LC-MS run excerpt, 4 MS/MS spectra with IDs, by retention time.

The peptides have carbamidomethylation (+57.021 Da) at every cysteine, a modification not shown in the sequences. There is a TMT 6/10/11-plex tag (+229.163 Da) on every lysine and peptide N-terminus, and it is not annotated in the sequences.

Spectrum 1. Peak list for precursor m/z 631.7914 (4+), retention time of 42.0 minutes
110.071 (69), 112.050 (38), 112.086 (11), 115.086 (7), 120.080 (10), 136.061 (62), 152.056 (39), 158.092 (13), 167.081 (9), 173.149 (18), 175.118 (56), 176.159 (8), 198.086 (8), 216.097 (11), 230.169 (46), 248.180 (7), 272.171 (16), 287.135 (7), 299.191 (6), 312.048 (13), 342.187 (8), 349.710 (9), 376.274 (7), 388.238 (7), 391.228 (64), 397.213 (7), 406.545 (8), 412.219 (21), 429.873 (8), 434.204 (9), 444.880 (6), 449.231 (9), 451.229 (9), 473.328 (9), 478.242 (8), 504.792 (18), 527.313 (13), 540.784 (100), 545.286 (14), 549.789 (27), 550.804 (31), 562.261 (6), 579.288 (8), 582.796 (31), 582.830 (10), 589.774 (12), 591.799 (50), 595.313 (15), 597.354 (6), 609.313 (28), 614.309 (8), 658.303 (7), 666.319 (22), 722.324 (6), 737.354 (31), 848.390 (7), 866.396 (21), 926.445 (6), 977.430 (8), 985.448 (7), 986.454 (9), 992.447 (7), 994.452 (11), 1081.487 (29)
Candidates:
- SARPGT(ph)PSDHQSQEASQFER	0.98
Assignments:
110.071 imm H
112.086 imm R-NH3
120.080 imm F
158.092 y1-NH3
175.118 y1
198.086 int. QS-H2O
216.097 int. QS
230.169 intact tag
287.135 y2-NH3
349.710 b5²⁺
388.238 b2
391.228 b6-H3PO4²⁺
434.204 y3-NH3
451.229 y3
527.313 b3-NH3
540.784 b9-H3PO4²⁺
562.261 y4-NH3
579.288 y4
589.774 b9²⁺
609.313 b10-H3PO4²⁺
658.303 b10²⁺
666.319 y5
722.324 b11²⁺
737.354 y6
848.390 y7-H2O
866.396 y7
977.430 y8-NH3
994.452 y8
1081.487 y9

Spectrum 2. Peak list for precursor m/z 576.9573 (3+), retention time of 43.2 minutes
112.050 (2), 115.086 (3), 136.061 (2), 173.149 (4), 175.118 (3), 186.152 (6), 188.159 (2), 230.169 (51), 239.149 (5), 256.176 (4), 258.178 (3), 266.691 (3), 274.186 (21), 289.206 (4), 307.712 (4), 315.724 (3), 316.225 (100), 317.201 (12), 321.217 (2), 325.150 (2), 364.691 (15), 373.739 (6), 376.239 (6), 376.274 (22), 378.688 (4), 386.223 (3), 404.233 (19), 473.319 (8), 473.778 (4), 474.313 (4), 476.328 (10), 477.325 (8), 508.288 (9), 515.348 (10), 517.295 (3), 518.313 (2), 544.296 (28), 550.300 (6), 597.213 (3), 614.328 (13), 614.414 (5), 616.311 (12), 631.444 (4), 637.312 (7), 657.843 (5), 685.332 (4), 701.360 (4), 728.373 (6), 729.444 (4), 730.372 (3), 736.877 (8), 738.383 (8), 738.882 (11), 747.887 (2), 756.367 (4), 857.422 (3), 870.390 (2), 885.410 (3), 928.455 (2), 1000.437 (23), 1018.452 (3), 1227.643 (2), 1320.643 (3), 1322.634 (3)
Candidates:
- SSPDS(ph)AEDVRK	0.99
Assignments:
230.169 intact tag
256.176 int. VR
258.178 y2-NH3²⁺
266.691 y2²⁺
289.206 a1
307.712 y3-NH3²⁺
316.225 y3²⁺
317.201 b1
373.739 y4²⁺
376.239 a2
376.274 y1
386.223 b2-H2O
404.233 b2
473.778 y6²⁺
508.288 y7-H3PO4²⁺
515.348 y2-NH3
544.296 precursor-H3PO4³⁺
614.328 y9-H3PO4²⁺
614.414 y3-NH3
616.311 b4
631.444 y3
657.843 y10-H3PO4²⁺
685.332 b5-H3PO4
729.444 y4-NH3
756.367 b6-H3PO4
885.410 b7-H3PO4
1000.437 b8-H3PO4
1227.643 y9-H3PO4

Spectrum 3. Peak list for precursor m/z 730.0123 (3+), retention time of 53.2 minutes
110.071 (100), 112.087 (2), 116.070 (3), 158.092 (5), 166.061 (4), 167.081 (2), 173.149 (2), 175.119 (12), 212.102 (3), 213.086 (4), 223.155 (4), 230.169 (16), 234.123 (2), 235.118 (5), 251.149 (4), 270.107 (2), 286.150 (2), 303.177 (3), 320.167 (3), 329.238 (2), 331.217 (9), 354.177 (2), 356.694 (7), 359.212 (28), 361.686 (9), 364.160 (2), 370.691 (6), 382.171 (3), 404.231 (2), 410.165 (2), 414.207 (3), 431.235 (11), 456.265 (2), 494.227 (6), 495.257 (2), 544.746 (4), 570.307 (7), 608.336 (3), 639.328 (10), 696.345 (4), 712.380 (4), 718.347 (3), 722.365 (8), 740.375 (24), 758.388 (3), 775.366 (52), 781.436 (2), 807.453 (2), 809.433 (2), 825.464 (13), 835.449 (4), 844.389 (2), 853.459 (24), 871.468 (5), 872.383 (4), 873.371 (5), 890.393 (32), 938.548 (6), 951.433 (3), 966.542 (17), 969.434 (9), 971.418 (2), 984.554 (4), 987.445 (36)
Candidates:
- EPNST(ph)ILHPN(deam)GGTEQGAR	0.90
Assignments:
110.071 imm H
112.087 imm R-NH3
158.092 y1-NH3
175.119 y1
212.102 int. PN
213.086 int. PN(deam)
223.155 int. LH-CO
230.169 intact tag
235.118 int. HP
251.149 int. LH
270.107 int. PN(deam)G
286.150 y3-NH3
303.177 y3
331.217 a1
359.212 b1
414.207 y4-NH3
431.235 y4
456.265 b2
494.227 y10²⁺
570.307 b3
639.328 b4-H2O
718.347 y7
740.375 b5-H3PO4
775.366 y8
853.459 b6-H3PO4
872.383 y9-H2O
873.371 y9-NH3
890.393 y9
951.433 b6
966.542 b7-H3PO4
969.434 y10-H2O
987.445 y10

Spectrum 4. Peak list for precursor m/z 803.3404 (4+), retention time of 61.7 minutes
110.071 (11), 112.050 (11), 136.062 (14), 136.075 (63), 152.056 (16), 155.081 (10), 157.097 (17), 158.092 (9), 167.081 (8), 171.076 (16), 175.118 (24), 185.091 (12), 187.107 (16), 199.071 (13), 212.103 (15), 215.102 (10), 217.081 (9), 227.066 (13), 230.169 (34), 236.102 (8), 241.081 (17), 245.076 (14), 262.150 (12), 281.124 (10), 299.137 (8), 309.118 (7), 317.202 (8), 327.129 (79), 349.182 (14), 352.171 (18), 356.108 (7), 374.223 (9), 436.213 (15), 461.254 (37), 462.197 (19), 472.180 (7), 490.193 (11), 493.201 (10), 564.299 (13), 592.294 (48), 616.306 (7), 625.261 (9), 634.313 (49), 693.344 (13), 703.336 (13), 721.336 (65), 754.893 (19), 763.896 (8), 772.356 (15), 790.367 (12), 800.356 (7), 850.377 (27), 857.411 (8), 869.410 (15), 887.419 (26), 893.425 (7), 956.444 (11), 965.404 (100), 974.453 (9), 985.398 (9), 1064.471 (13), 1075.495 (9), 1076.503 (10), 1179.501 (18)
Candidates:
- SGSMEEDVDTSP(ox)GGDYYTSPS(ph)SPTSSSR at M+2	0.99
Assignments:
136.075 imm Y
157.097 int. SP-CO
158.092 y1-NH3
167.081 int. SP-H2O
171.076 int. P(ox)G
175.118 y1
185.091 int. SP
187.107 int. DV-CO
199.071 int. DT-H2O
215.102 int. DV
217.081 int. DT
227.066 int. ED-H2O
230.169 intact tag
245.076 int. ED
262.150 y2
317.202 b1
349.182 y3
352.171 y7-H2O²⁺
374.223 b2
436.213 y4
461.254 b3
493.201 y9²⁺
564.299 a4
592.294 b4
616.306 y6-H2O
634.313 y6
693.344 a5
721.336 b5
790.367 y8-H3PO4
850.377 b6
887.419 y9-H3PO4
965.404 b7
974.453 y10-H3PO4
985.398 y9
1064.471 b8
1075.495 y11-H3PO4
1076.503 y11-H3PO4 13C
1179.501 b9

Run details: Taxonomy: Homo sapiens. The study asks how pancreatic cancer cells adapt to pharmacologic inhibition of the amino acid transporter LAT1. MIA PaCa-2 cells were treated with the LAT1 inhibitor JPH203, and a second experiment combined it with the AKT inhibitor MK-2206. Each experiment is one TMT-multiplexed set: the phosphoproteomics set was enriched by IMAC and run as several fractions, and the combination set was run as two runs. Proteins were cut into peptides with trypsin. Measurements were performed with Q Exactive as the instrument.